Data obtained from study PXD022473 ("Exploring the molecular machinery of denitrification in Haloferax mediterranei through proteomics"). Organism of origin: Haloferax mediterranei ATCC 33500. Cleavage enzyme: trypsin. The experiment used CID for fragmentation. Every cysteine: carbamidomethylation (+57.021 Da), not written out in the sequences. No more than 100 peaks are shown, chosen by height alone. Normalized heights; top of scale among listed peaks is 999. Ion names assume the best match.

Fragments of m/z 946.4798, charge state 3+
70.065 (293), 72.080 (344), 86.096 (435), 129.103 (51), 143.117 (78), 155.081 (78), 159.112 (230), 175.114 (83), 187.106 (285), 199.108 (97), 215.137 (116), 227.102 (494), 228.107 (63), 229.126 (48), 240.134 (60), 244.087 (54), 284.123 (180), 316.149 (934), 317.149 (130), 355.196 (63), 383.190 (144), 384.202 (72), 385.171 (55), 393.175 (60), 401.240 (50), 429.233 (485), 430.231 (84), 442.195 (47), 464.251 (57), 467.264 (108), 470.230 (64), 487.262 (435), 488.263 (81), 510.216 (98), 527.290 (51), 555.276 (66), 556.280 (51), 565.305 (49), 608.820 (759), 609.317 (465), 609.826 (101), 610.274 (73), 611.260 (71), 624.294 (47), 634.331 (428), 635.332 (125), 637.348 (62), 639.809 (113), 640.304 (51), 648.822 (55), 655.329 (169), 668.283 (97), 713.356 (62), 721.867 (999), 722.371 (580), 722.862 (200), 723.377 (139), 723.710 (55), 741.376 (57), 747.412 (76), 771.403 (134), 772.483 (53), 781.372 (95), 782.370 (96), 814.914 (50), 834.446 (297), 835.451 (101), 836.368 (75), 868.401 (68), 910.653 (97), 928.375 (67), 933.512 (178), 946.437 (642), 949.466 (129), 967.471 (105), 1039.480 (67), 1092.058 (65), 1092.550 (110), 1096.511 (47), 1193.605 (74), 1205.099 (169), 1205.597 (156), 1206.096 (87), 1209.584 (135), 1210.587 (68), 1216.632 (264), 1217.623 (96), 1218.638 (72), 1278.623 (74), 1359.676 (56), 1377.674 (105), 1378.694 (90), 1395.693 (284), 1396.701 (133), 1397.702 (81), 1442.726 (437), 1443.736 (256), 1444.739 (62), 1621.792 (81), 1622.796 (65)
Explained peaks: {"70.07": "imm. P", "72.08": "imm. V", "86.10": "imm. L/I", "155.08": "internal PG", "159.11": "a(2)", "187.11": "b(2)", "199.11": "internal PE-CO", "227.10": "internal PE", "228.11": "internal PE+i", "284.12": "internal EPG", "316.15": "b(3)", "317.15": "b(3)+i", "383.19": "internal PGEV", "385.17": "internal EPSA", "401.24": "a(4)", "429.23": "b(4)", "442.20": "internal PSAEG", "467.26": "y(8)²⁺", "470.23": "y(4)-NH3", "487.26": "y(4)", "488.26": "y(4)+i", "510.22": "internal PEPGE", "555.28": "internal PSAEGI", "608.82": "y(11)²⁺", "609.32": "y(11)²⁺+i", "634.33": "y(5)", "635.33": "y(5)+i", "655.33": "b(6)", "713.36": "y(13)-NH3²⁺", "721.87": "y(13)²⁺", "722.37": "y(13)²⁺+i", "747.41": "y(6)", "771.40": "y(14)²⁺", "814.91": "y(15)²⁺", "834.45": "y(7)", "835.45": "y(7)+i", "933.51": "y(8)", "1039.48": "b(10)", "1092.06": "y(21)²⁺", "1092.55": "y(21)²⁺+i", "1096.51": "b(11)", "1205.10": "y(23)²⁺", "1205.60": "y(23)²⁺+i", "1206.10": "y(23)²⁺+2i", "1209.58": "b(12)", "1210.59": "b(12)+i", "1216.63": "y(11)", "1278.62": "b(13)-H2O", "1377.67": "b(14)-H2O", "1395.69": "b(14)", "1396.70": "b(14)+i", "1397.70": "b(14)+2i", "1442.73": "y(13)", "1443.74": "y(13)+i", "1444.74": "y(13)+2i", "1621.79": "b(16)", "1622.80": "b(16)+i"}
Peptide: SVELPEPSAEGISVPEPGEVSIFPSQR [very strong]
PTMs: none
Precursor mass error: +1.6 ppm
Matched intensity: 76%
From protein: Cytochrome B (norB, I3R6L7)
Position in protein: 245-271